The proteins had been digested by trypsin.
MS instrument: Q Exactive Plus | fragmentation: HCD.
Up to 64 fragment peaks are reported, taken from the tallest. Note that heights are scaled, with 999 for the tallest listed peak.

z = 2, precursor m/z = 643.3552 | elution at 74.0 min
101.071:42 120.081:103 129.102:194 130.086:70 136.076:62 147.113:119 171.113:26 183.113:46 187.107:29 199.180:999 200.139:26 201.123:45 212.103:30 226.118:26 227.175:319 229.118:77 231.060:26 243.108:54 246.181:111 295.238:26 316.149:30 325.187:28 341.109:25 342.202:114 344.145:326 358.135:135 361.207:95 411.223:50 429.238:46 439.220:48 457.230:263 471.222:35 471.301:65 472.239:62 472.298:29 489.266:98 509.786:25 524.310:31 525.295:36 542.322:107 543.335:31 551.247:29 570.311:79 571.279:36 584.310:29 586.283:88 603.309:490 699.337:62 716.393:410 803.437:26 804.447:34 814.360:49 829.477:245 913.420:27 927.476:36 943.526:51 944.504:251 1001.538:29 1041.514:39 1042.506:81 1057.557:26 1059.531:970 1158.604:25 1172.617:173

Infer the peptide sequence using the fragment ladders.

Charge 2+ and m/z 643.3552 put the neutral mass of the precursor at 1284.696 Da.

Series: y; read from: C-terminus; start: water plus a proton (19.018):
y1 147.113: +128.095 = K
y2 246.181: +99.068 = V
y3 361.207: +115.026 = D
y4 489.266: +128.059 = Q
y5 603.309: +114.043 = N
y6 716.393: +113.084 = L/I
y7 829.477: +113.084 = L/I
y8 944.504: +115.027 = D
y9 1059.531: +115.027 = D
y10 1172.617: +113.086 = L/I
Last y -> MH+ (whole peptide): 113.09 = L/I

b fragments, read from the N-terminus, starting with one proton (1.007):
b2 227.175: +226.168 = perhaps L/I + L/I
b3 342.202: +115.027 = D
b4 457.230: +115.028 = D
b5 570.311: +113.081 = L/I

It matches LLDDLINQDVK, which is 1284.693 Da by calculation. Note that the steps do not separate L from I.

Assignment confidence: confident, 99%
Ions assigned: [(147.11, "y1"), (246.18, "y2"), (361.21, "y3"), (489.27, "y4"), (603.31, "y5"), (716.39, "y6"), (829.48, "y7"), (944.50, "y8"), (1059.53, "y9"), (1172.62, "y10"), (227.18, "b2"), (342.20, "b3"), (457.23, "b4"), (570.31, "b5"), (129.10, "y1-H2O"), (130.09, "y1-NH3"), (472.24, "y4-NH3"), (586.28, "y5-NH3"), (927.48, "y8-NH3"), (1041.51, "y9-H2O"), (1042.51, "y9-NH3"), (439.22, "b4-H2O"), (199.18, "a2"), (201.12, "LD-CO internal"), (229.12, "LD internal"), (231.06, "DD internal"), (243.11, "NQ internal"), (344.15, "LDD internal"), (358.14, "NQD internal"), (471.22, "INQD internal"), (101.07, "imm(Q)")]